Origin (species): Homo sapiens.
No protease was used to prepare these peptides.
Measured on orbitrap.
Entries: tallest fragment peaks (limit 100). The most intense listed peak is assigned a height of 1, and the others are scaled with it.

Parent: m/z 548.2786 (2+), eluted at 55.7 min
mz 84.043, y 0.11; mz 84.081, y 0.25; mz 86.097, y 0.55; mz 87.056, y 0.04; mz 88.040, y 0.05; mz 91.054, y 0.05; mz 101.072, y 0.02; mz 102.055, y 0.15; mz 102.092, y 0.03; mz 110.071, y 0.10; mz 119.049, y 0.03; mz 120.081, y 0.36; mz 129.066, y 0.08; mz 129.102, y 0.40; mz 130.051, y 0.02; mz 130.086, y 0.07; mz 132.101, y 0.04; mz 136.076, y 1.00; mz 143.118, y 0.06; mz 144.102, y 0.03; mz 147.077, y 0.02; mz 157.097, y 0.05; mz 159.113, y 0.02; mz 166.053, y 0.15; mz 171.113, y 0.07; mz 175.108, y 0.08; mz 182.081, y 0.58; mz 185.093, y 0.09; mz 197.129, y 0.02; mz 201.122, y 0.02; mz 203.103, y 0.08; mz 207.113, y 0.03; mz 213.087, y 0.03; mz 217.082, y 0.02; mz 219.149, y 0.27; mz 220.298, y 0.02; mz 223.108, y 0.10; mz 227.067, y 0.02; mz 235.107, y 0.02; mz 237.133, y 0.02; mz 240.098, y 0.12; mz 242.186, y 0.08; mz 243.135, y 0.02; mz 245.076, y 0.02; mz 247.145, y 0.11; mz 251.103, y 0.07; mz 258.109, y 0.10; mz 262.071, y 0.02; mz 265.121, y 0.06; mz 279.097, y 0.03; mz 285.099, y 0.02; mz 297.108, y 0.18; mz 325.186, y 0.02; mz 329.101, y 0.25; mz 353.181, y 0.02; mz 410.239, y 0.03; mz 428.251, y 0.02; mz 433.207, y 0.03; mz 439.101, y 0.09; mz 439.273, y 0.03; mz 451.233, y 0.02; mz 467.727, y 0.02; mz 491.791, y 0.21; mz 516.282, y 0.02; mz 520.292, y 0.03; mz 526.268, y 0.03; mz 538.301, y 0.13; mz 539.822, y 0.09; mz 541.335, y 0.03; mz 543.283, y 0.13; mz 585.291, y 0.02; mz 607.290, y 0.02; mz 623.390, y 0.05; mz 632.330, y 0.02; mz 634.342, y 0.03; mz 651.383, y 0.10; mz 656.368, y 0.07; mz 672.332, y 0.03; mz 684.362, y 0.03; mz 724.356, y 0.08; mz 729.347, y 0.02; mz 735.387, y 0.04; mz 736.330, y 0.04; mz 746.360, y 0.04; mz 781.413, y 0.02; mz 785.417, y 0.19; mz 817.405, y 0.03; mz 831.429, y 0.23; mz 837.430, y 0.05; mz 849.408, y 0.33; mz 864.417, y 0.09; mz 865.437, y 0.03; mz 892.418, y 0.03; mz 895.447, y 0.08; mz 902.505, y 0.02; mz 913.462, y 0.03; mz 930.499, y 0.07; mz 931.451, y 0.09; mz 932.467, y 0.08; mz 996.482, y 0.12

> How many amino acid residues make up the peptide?
It contains 9 residues.

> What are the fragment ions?
  166.053 y1
  265.121 y2
  607.290 y5
  736.330 y6
  849.408 y7
  996.482 y8
  247.145 b2
  831.429 b7
  930.499 b8
  201.122 y2-CH4SO
  672.332 y6-CH4SO
  785.417 y7-CH4SO
  913.462 b8-NH3
  219.149 a2
  902.505 a8
  516.282 parent-CH4SO++
  86.097 Imm-L/I
  102.055 Imm-E
  120.081 Imm-F

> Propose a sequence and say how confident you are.
VFLERGEVM(ox), 0.99

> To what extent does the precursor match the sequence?
The calculated m/z is 548.2788, so the error is -0.4 ppm.

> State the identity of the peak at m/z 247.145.
Peak at m/z 247.145, assigned b2: the first 2 residues (VF), charge 1+.

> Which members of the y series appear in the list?
y1, y2, y5, y6, y7 and y8.

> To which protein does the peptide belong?
DNA-directed RNA polymerase II subunit RPB1 (POLR2A, P24928), residues 553 to 561.